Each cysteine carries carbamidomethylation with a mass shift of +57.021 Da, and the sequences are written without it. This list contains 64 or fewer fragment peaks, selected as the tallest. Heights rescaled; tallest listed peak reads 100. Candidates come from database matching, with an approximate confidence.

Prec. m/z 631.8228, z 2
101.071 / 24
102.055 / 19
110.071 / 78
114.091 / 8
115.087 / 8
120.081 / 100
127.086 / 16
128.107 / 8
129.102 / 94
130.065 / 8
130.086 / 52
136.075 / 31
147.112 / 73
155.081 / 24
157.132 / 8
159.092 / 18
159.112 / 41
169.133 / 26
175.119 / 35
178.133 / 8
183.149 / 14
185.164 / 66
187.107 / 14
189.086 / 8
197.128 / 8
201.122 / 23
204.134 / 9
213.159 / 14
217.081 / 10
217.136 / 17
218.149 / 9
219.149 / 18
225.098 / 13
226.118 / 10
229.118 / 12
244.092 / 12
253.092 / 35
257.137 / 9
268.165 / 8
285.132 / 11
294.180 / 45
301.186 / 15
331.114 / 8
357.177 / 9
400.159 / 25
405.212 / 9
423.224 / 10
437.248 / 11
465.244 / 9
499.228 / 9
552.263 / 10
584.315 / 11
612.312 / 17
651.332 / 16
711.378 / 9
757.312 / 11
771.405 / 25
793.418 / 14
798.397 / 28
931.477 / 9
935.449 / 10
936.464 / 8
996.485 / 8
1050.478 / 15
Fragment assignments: y1 +K = 147.112 | y2 +F = 294.180 | y3 +E = 423.224 | y4 +E = 552.263 | y5 +V = 651.332 | y6 +F = 798.397 | y8 +DH = 1050.478 | b2 +LV = 213.159 | b4 +DH = 465.244 | b5 +F = 612.312 | b6 +V = 711.378 | y1-H2O = 129.102 | y1-NH3 = 130.086 | y3-H2O = 405.212 | a2 = 185.164 | a4 = 437.248 | a5 = 584.315 | int(VE-CO) = 201.122 | int(DH-CO) = 225.098 | int(VE) = 229.118 | int(DH) = 253.092 | int(HF-CO) = 257.137 | int(HF) = 285.132 | int(DHF) = 400.159 | int(VDHF) = 499.228 | Imm-E = 102.055 | Imm-H = 110.071 | Imm-F = 120.081
Sequence: LVDHFVEEFK (prob. 99%)
Formula: C60H87N13O17
Calculated monoisotopic mass: 1261.6343 Da
Intensity explained: 61%
Backbone bonds with an ion: 7 of 9
Order taken from the database: L1-V2, D3-H4

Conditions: Cleavage enzyme: trypsin. The instrument was Q Exactive, and the fragmentation method was HCD.